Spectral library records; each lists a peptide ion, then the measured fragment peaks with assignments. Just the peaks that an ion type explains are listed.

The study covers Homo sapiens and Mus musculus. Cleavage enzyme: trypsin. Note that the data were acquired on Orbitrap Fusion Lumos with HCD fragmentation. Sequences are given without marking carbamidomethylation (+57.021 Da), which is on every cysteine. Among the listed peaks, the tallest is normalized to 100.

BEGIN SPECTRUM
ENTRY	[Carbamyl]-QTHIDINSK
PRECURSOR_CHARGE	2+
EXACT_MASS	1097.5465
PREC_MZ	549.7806
|m/z|rel. int. (%)|Annotation|
|---:|---:|---:|
|144.077|11|a1|
|147.113|73|y1|
|172.072|29|b1|
|216.134|13|y2-H2O|
|234.145|43|y2|
|348.188|22|y3|
|393.152|22|b3-NH3|
|410.179|33|b3|
|413.725|70|y7 2+|
|461.272|44|y4|
|464.249|63|y8 2+|
|523.262|18|b4|
|540.776|28|p-H2O 2+|
|541.268|100|p-NH3 2+|
|576.299|71|y5|
|621.262|17|b5-NH3|
|638.289|31|b5|
|689.382|91|y6|
|751.372|22|b6|
|826.441|64|y7|
|865.415|17|b7|
|927.488|56|y8|
END SPECTRUM
ID confidence: 85%

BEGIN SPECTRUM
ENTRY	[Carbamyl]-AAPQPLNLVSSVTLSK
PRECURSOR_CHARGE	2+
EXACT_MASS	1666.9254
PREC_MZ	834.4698
|m/z|rel. int. (%)|Annotation|
|---:|---:|---:|
|147.113|6|y1|
|186.087|5|b2|
|234.145|15|y2|
|283.140|4|b3|
|297.156|7|APQ internal|
|325.187|10|PLN internal|
|347.229|5|y3|
|436.255|6|PQPL internal|
|438.271|8|PLNL internal|
|448.277|11|y4|
|537.340|6|PLNLV internal|
|547.345|3|y5|
|550.300|4|PQPLN internal|
|629.374|20|y12 2+|
|634.377|5|y6|
|663.382|4|PQPLNL internal|
|684.399|3|y13-H2O 2+|
|693.398|3|y13 2+|
|693.905|3|y13 2+ isotope|
|721.409|27|y7|
|733.418|5|y14-NH3 2+|
|741.930|21|y14 2+|
|777.448|5|y15 2+|
|820.477|21|y8|
|933.560|10|y9|
|1047.602|21|y10|
|1048.606|24|y10 isotope|
|1160.687|5|y11|
|1239.729|3|y12-H2O|
|1240.725|7|y12-NH3|
|1257.739|100|y12|
|1368.774|3|y13-NH3|
|1385.795|3|y13|
|1482.848|5|y14|
END SPECTRUM
ID confidence: 85%